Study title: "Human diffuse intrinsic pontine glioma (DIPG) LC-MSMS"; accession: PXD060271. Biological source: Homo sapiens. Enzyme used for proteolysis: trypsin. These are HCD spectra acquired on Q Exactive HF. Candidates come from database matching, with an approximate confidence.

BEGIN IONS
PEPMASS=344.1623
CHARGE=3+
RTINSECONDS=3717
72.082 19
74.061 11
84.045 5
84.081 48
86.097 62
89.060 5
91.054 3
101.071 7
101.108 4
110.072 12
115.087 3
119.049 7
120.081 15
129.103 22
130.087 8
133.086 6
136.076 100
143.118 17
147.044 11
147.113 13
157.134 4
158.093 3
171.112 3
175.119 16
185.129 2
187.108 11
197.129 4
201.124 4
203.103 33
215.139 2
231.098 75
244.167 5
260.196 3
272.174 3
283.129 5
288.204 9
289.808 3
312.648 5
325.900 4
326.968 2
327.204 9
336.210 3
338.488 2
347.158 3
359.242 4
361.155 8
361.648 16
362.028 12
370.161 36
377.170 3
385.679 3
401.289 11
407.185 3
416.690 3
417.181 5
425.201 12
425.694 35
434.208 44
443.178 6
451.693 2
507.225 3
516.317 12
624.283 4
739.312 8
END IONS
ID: KMM(+15.99)DAQYK
Certainty: tentative, 60%
Competing matches: KM(+15.99)MDAQYK (doubtful, 20%); none of these (doubtful, 20%)
Peak labels, assuming the first:
136.076  Y immonium
84.081  K-17 immonium
129.103  y1-18
147.113  y1
74.061  y1^2
361.155  b6^2
130.087  y1-17
101.071  Q immonium
443.178  y7-17^2
84.045  Q-17 immonium
312.648  y5^2
101.108  a1
377.170  y6-18^2
407.185  b3
338.488  p-17^3
451.693  y7^2